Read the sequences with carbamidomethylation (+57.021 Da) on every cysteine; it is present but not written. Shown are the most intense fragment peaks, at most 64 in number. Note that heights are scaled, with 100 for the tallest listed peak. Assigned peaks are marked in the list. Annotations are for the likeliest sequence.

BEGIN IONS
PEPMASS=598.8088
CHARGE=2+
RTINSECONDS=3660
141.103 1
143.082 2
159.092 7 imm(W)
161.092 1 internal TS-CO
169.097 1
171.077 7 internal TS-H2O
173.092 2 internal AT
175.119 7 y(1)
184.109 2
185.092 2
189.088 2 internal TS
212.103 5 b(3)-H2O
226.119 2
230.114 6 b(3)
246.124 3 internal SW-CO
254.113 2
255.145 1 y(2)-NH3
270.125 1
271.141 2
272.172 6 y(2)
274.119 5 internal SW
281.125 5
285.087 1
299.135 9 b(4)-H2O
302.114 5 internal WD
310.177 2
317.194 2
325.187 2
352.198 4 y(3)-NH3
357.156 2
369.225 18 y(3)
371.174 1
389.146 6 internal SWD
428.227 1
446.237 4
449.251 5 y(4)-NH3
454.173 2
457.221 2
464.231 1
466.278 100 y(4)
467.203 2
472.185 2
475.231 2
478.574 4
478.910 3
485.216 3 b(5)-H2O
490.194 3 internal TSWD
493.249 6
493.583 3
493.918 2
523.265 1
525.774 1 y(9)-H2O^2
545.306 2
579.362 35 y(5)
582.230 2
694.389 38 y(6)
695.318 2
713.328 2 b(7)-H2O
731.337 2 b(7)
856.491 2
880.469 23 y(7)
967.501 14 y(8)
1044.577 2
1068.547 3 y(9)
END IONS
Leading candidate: GATSWDLPPPR
Confidence: 0.99
Monoisotopic mass: 1195.5986 Da; Intensity explained: 81%; Protein match: Prosaposin receptor GPR37 (Gpr37, Q9QY42); Species: Mus musculus; Precursor neutral mass: 1195.603 Da; Residues the ladder does not order: G1-A2

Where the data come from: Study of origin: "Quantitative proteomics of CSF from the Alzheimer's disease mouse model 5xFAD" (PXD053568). Sample from Mus musculus. Experimental condition: material: cerebrospinal fluid. Digestion: trypsin. The fragmentation method was HCD, and the measurements were made on Q Exactive HF.